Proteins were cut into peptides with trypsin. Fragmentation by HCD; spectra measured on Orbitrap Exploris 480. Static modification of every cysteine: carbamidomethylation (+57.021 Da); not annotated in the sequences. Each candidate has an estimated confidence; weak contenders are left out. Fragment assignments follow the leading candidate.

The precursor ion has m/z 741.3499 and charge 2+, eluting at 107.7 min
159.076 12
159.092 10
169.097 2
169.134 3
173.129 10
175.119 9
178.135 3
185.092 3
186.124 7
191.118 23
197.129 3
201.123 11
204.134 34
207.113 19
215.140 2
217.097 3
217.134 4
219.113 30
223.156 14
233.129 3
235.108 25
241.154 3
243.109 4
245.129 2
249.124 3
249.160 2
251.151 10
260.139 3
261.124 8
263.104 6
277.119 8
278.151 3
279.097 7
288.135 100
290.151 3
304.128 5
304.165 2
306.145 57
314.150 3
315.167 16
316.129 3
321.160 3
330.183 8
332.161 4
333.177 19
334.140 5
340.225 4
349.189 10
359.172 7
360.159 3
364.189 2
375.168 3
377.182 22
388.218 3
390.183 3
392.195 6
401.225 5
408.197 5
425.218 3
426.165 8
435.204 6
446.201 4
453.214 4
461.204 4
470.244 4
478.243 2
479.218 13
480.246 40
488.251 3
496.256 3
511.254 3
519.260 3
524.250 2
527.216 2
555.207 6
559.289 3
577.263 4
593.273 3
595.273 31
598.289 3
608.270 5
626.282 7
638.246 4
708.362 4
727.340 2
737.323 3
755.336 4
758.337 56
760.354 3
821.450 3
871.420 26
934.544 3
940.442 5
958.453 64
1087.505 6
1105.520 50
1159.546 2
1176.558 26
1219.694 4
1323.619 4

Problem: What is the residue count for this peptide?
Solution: It has 13 residues.

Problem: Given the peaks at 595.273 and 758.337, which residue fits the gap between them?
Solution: A gap of 163.064 fits tyrosine (Y), residue mass 163.063.

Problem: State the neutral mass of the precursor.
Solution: The expression (m/z − 1.00728) × 2 evaluates to 1480.685 Da.

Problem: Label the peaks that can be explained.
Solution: 159.076: b2, 173.129: SI-CO internal, 186.124: y2-H2O, 191.118: FA-CO internal, 201.123: SI internal, 204.134: y2, 207.113: SF-CO internal, 217.097: SF-H2O internal, 219.113: FA internal, 235.108: SF internal, 249.124: FE-CO internal, 263.104: DF internal, 277.119: FE internal, 278.151: a3, 279.097: YD internal, 288.135: b3-H2O, 306.145: b3, 315.167: y3-H2O, 316.129: FEG-H2O internal, 333.177: y3, 334.140: FEG internal, 349.189: a4, 359.172: b4-H2O, 364.189: SIY internal, 377.182: b4, 426.165: YDF internal, 453.214: SFAF internal, 480.246: y4, 496.256: a5, 511.254: FSIY internal, 524.250: b5, 555.207: YDFE internal, 577.263: y5-H2O, 593.273: b6-H2O, 595.273: y5, 758.337: y6, 871.420: y7, 940.442: y8-H2O, 958.453: y8, 1087.505: y9-H2O, 1105.520: y9, 1176.558: y10, 1323.619: y11

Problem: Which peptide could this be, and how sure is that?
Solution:
  ASFAFSIYDFEGK (prob. 99%)

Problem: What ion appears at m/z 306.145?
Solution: The m/z 306.145 peak is b3, meaning the first 3 residues (ASF), charge 1+.

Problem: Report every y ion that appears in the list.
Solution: y2, y3, y4, y5, y6, y7, y8, y9, y10 and y11.

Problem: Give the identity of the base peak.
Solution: m/z 288.135, ion b3-H2O, the first 3 residues (ASF), charge 1+ after loss of water.

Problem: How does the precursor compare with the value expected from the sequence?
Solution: Expected m/z 741.3510; deviation -1.5 ppm.